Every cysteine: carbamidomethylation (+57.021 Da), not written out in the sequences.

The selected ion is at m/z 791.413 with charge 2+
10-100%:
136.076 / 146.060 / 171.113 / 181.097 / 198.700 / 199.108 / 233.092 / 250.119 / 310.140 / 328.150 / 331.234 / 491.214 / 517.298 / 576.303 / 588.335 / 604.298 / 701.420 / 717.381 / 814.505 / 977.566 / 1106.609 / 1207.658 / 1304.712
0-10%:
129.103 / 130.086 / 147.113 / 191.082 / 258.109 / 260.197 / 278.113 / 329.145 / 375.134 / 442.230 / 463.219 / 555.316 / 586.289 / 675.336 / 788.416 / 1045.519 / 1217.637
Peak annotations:
147.113 y1
260.197 y2
331.234 y3
517.298 y5
588.335 y6
701.420 y7
814.505 y8
977.566 y9
1106.609 y10
1207.658 y11
1304.712 y12
278.113 b2
129.103 y1-H2O
130.086 y1-NH3
250.119 a2
171.113 int. PT-CO
181.097 int. PT-H2O
199.108 int. PT
258.109 int. AGE
310.140 int. PTE-H2O
328.150 int. PTE
329.145 int. AGEA
491.214 int. YPTE
604.298 int. PTEYL
717.381 int. PTEYLI
136.076 Y immonium
Call: NYPTEYLIAGEAIK (99%)
Chemical formula: C73H112N16O23
Calculated monoisotopic mass: 1580.8086 Da
Explained intensity: 85%
Bonds covered: 11 of 13
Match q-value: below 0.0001
Order taken from the database: N1-Y2, G10-E11

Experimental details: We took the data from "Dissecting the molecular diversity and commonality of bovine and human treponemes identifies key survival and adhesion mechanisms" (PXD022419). Conditions of this sample: organism: Treponema phagedenis; material: cell pellet. The sample was digested using trypsin. Mass spectrometer: Q Exactive.